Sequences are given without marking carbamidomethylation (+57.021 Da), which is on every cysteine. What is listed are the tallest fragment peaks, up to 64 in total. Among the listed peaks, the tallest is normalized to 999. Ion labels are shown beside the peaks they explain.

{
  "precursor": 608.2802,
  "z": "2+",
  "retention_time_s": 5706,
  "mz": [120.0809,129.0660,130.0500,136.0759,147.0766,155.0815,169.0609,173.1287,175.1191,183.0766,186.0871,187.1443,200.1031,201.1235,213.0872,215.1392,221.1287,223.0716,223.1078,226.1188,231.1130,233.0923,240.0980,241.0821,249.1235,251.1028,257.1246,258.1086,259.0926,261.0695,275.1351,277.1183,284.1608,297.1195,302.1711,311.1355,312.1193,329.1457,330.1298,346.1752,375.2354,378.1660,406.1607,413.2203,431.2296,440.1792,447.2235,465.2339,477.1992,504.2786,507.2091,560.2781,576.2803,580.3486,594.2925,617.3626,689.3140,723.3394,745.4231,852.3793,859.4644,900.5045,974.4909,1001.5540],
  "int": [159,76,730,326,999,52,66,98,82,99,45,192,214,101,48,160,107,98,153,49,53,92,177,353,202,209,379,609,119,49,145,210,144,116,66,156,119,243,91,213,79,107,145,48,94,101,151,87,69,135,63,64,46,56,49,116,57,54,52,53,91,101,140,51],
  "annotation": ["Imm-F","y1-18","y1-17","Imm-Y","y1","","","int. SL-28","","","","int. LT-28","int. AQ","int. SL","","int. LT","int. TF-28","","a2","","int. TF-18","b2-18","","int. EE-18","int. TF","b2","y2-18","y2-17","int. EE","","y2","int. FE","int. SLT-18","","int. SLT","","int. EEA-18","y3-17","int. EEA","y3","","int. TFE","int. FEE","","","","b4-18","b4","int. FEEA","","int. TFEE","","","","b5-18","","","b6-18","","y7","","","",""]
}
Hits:
- YSLTFEEAQQ (99%)
PTMs: none
Molecular formula: C54H78N12O20
Calculated mass: 1214.5455 Da
Mass error: +0.3 ppm
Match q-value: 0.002
Taxon: Homo sapiens
Neutral mass: 1214.546 Da
Peptide ends: one end was not made by the enzyme

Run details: The material is from Homo sapiens. Experimental condition: material: intervertebral disc; extract: 4M guanidine hydrochloride extract, tryptic peptides; fraction: high pH reversed-phase fraction 2. The peptides result from digestion with trypsin. Run on Orbitrap Fusion Lumos, fragmented with HCD.